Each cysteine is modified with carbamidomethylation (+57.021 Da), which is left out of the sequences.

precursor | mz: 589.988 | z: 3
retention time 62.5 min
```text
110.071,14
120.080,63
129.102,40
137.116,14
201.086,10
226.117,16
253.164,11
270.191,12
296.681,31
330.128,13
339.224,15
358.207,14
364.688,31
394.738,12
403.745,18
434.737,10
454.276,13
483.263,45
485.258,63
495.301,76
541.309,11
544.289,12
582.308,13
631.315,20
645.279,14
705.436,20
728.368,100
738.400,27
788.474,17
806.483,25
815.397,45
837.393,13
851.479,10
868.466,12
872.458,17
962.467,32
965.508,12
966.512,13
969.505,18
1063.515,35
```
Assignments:
358.207 → y4
544.289 → y5
631.315 → y6
728.368 → y7
364.688 → y7^2+
815.397 → y8
962.467 → y9
1063.515 → y10
270.191 → b2
495.301 → b4
296.681 → b5^2+
705.436 → b6
806.483 → b7
403.745 → b7^2+
129.102 → y1-18
253.164 → b2-17
788.474 → b7-18
394.738 → b7-18^2+
226.117 → int(PQ)
120.080 → F immonium
Potential peptides:
#1 LRPQPLTFSPSWGGPK - very high, 99%
Modified residues: none
Elemental formula: C83H126N22O21
Theoretical neutral mass: 1766.9468 Da
Share of listed intensity explained: 64%
Cleavages seen: 10 of 15
Protein match: Transcription factor 19 (TCF19, Q9Y242)
Taxon: Homo sapiens
Measured neutral mass: 1766.942 Da
Residues the ladder does not order: L1-R2, P3-Q4, G13-K16

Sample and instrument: Source species: Homo sapiens. Sample details: extract: whole proteome; method: triplex SILAC (light/medium/heavy), basic reversed-phase fractionation, Q Exactive; silac mix: light lenalidomide 1 uM, medium lenalidomide 10 uM, heavy DMSO; fraction: 22. The protease used was trypsin. Peptide fragmentation: HCD.